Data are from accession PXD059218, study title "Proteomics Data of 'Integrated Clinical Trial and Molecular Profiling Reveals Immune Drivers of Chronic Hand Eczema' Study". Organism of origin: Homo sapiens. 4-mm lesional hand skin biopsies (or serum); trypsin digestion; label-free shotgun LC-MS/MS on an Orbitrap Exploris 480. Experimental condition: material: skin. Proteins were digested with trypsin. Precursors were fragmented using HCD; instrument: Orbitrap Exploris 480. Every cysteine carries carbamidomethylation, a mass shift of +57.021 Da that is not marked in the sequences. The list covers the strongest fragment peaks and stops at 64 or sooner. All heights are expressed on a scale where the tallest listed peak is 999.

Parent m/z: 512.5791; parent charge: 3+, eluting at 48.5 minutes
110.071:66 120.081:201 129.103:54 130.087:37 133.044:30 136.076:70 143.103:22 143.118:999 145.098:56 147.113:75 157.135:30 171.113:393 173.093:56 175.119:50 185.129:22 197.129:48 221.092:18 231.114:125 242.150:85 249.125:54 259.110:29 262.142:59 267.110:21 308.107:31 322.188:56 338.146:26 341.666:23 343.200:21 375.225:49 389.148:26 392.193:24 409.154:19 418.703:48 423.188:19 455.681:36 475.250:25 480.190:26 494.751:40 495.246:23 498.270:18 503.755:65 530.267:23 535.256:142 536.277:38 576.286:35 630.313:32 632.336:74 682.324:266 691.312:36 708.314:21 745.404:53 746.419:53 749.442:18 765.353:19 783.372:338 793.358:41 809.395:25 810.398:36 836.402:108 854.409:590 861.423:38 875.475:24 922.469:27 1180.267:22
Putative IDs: {"EFAEHICLLM[+15.9949]EK": "90%"}
PTMs: oxidation on M10
Explained intensity: 15%
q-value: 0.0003
Protein: N-acylneuraminate cytidylyltransferase (CMAS, Q8NFW8)
Location: 416-427
Taxon: Homo sapiens
Precursor neutral mass: 1534.715 Da
Matched peaks: 110.071 [imm(H)], 120.081 [imm(F)], 129.103 [y1-H2O], 130.087 [y1-NH3], 133.044 [imm(C(cam))], 147.113 [y1], 249.125 [a2], 259.110 [b2-H2O], 423.188 [y3], 498.270 [y8-CH4SO++], 530.267 [y8++], 536.277 [y4], 630.313 [y10++], 632.336 [y5-NH3], 809.395 [y6], 922.469 [y7]